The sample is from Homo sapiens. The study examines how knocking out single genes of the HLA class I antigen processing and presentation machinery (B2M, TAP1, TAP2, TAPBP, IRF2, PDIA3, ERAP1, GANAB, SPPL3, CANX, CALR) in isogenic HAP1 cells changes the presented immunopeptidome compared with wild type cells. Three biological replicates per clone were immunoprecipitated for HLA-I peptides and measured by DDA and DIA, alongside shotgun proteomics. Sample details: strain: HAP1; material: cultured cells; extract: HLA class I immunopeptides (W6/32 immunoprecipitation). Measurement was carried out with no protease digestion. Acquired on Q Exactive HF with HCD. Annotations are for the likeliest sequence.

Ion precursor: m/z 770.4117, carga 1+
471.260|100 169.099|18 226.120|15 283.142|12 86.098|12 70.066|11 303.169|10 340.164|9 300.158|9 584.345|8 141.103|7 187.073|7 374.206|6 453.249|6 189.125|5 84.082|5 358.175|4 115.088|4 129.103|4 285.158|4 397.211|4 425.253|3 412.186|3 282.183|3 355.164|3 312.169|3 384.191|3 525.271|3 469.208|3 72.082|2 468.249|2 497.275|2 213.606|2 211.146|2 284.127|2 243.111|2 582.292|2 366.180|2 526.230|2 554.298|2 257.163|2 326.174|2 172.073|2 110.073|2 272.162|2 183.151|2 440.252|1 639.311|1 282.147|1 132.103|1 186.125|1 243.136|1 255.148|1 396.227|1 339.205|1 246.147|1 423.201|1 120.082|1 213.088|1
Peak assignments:
70.066  immonium P
86.098  immonium L/I
132.103  y1
141.103  internal PA-CO
169.099  internal PA
172.073  internal GGG
183.151  internal LP-CO
187.073  b2
189.125  y2
211.146  internal LP
226.120  internal PAG
243.111  internal AGGG
243.136  internal EL
246.147  y3
272.162  a3
282.183  internal LPA
283.142  internal PAGG
285.158  y4-H2O
300.158  b3
303.169  y4
339.205  internal LPAG
340.164  internal PAGGG
374.206  y5
397.211  b4
440.252  a5
468.249  b5
471.260  y6
497.275  a6
525.271  b6
554.298  a7
582.292  b7
584.345  y7
639.311  b8
Peptide call: GELPAGGGL (prob. 99%)
Chemical formula: C33H55N9O12
Precursor mass error: +9.6 ppm
Explained intensity: 80%
Bond coverage: 7 of 8
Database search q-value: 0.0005
Taxon: Homo sapiens
Order taken from the database: G1-E2